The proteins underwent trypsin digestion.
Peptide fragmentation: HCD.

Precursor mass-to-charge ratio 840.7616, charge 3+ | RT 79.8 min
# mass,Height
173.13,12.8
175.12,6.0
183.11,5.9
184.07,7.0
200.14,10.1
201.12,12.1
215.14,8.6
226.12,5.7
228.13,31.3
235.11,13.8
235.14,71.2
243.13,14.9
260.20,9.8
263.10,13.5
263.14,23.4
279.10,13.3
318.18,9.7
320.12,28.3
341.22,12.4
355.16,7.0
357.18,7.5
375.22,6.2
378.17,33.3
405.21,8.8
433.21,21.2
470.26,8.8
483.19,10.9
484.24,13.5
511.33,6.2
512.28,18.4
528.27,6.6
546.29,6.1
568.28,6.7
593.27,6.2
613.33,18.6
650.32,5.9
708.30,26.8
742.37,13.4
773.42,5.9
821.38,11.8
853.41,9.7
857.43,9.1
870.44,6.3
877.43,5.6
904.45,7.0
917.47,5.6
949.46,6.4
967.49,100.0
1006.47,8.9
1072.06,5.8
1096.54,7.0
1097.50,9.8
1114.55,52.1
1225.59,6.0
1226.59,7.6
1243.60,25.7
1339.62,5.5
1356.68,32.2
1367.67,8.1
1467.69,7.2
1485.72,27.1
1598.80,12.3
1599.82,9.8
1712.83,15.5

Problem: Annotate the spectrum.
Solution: y2 +LK (260.20); y3 +D (375.22); y4 +H (512.28); y5 +T (613.33); y6 +E (742.37); y7 +Q (870.44); y8 +P (967.49); y8++ (484.24); y9 +F (1114.55); y10 +E (1243.60); y11 +L (1356.68); y12 +E (1485.72); y13 +L (1598.80); y14 +N (1712.83); y18++ (1072.06); b2 +VY (263.14); b3 +D (378.17); y7-NH3 (853.41); y8-H2O (949.46); y9-H2O (1096.54); y10-H2O (1225.59); y10-NH3 (1226.59); b8-H2O (904.45); a2 (235.14); internal LN-CO (200.14); internal LE-CO (215.14); internal PQ (226.12); internal LN (228.13); internal DF-CO (235.11); internal LE (243.13); internal DF (263.10); internal YD (279.10); internal FGI (318.18); internal DFG (320.12); internal ILN (341.22); internal PQE (355.16); internal NLE (357.18); internal DFGI (433.21); internal LNLE (470.26); internal YDFG (483.19); internal PQETH (593.27); internal PQETHD (708.30)

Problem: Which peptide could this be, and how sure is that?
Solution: VYDFGILNLELEFPQETHDLK [very high]

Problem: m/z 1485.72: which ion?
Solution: Ion: y12. m/z: 1485.72. Corresponds to the last 12 residues (ELEFPQETHDLK), charge 1+.